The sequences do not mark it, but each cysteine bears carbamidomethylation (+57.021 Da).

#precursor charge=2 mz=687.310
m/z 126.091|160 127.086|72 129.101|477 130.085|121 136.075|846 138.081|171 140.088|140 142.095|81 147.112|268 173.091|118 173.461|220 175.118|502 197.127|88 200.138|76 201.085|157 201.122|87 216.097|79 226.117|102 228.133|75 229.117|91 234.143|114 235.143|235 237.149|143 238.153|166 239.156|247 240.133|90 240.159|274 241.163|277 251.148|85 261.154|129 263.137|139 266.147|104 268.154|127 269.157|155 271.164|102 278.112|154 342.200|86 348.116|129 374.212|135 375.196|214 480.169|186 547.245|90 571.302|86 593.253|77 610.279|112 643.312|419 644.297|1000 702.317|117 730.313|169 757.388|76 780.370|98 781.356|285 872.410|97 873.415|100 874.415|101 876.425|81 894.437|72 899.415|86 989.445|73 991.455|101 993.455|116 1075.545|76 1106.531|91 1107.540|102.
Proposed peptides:
#1 DSYNLHPGDAQ(deam)R: 0.95
Mods: deamidation on Q11
Molecular formula: C57H84N18O22
Monoisotopic mass: 1372.6008 Da
Explained intensity: 36%
Bonds covered: 6 of 11
Neutral mass: 1372.605 Da
Order taken from the database: D1-N4, G8-D9, A10-Q11
Peak identities:
| m/z | ion |
|---|---|
| 175.118 | y1 |
| 375.196 | y3 |
| 547.245 | y5 |
| 644.297 | y6 |
| 781.356 | y7 |
| 894.437 | y8 |
| 480.169 | b4 |
| 593.253 | b5 |
| 730.313 | b6 |
| 876.425 | y8-H2O |
| 991.455 | y9-NH3 |
| 348.116 | b3-H2O |
| 702.317 | a6 |
| 136.075 | Y immonium |

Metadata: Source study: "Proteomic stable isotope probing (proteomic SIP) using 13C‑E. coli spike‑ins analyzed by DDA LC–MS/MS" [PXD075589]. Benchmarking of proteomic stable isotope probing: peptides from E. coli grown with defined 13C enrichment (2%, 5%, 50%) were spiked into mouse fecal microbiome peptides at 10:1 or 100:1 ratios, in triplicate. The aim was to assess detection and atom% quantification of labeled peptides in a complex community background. Conditions of this sample: organism: mouse gut microbiome with Escherichia coli spike-in; material: feces peptides spiked with E. coli peptides; treatment: 13C-labeled E. coli peptide spike-in; dose: 50 atom% 13C. Proteins were subjected to digestion with trypsin. The fragmentation method was HCD, and the measurements were made on Orbitrap Fusion.